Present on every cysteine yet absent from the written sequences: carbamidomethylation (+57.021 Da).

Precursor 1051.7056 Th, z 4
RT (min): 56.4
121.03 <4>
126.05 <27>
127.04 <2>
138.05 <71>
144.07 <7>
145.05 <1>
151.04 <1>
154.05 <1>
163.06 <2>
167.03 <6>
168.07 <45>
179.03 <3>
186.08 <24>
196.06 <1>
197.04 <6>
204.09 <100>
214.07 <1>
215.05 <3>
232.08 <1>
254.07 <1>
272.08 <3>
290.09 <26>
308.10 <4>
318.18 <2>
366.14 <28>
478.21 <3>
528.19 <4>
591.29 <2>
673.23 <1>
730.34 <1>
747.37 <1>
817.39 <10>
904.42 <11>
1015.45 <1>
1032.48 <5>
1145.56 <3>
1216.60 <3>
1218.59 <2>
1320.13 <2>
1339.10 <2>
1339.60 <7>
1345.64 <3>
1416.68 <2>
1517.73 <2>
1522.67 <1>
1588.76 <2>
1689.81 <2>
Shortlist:
1) SLGEVN[Glycan:HexNAc4Hex4NeuGc1]FTATAEALQSPELCGNK (90%)
Formula: C170H275N33O87S
Calculated monoisotopic mass: 4202.7830 Da
Precursor mass error: +2.5 ppm
Matched intensity: 83%
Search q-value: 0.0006
Taxon: Mus musculus
Measured neutral mass: 4202.793 Da
Residues the ladder does not order: S1-F7, P17-E18, G21-K23
Interpreted peaks:
| m/z | ion |
|---|---|
| 138.05 | HexNAc fragment oxonium |
| 144.07 | HexNAc fragment oxonium |
| 168.07 | HexNAc-2H2O oxonium |
| 186.08 | HexNAc-H2O oxonium |
| 204.09 | HexNAc oxonium |
| 290.09 | NeuGc-H2O oxonium |
| 308.10 | NeuGc oxonium |
| 318.18 | y(3) |
| 366.14 | HexHexNAc oxonium |
| 478.21 | y(4) |
| 528.19 | Hex2HexNAc oxonium |
| 591.29 | y(5) |
| 730.34 | b(7)-NH3 |
| 747.37 | b(7) |
| 817.39 | y(7) |
| 904.42 | y(8) |
| 1015.45 | y(9)-NH3 |
| 1032.48 | y(9) |
| 1145.56 | y(10) |
| 1216.60 | y(11) |
| 1218.59 | Y0++ |
| 1320.13 | Y1++ |
| 1345.64 | y(12) |
| 1416.68 | y(13) |
| 1517.73 | y(14) |
| 1588.76 | y(15) |
| 1689.81 | y(16) |

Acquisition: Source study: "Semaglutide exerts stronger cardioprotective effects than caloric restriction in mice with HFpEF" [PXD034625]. The origin of the sample is Mus musculus. Sample details: material: blood plasma. Proteins were proteolysed with trypsin. Peptides were fragmented with HCD.